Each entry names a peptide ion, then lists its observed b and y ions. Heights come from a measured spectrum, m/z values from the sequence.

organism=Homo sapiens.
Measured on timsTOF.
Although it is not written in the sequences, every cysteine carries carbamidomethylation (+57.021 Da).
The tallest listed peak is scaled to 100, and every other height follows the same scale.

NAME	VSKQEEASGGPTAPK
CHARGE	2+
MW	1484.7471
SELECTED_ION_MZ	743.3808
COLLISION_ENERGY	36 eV
# mass	Height	label
244.166	98	y2+
315.203	76	y3+
443.261	57	b4+
513.303	40	y5+
570.325	42	y6+
572.304	54	b5+
627.346	58	y7+
701.346	50	b6+
714.378	81	y8+
772.384	44	b7+
785.415	87	y9+
859.416	100	b8+
914.458	45	y10+
916.437	37	b9+
973.458	24	b10+
1043.500	42	y11+
1171.559	17	y12+
1242.596	24	b13+
1386.686	31	y14+
$$$$

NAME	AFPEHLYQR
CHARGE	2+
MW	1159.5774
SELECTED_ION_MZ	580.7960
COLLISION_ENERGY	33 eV
# mass	Height	label
466.241	72	y3+
579.325	83	y4+
582.267	100	b5+
716.384	92	y5+
845.426	43	y6+
942.479	68	y7+
$$$$

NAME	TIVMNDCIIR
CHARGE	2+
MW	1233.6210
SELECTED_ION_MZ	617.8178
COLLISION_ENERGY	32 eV
# mass	Height	label
215.139	25	b2+
288.203	29	y2+
314.207	39	b3+
401.287	21	y3+
445.248	27	b4+
559.291	65	b5+
561.318	37	y4+
676.345	31	y5+
790.388	10	y6+
921.428	84	y7+
947.432	14	b8+
1020.497	100	y8+
1060.517	12	b9+
$$$$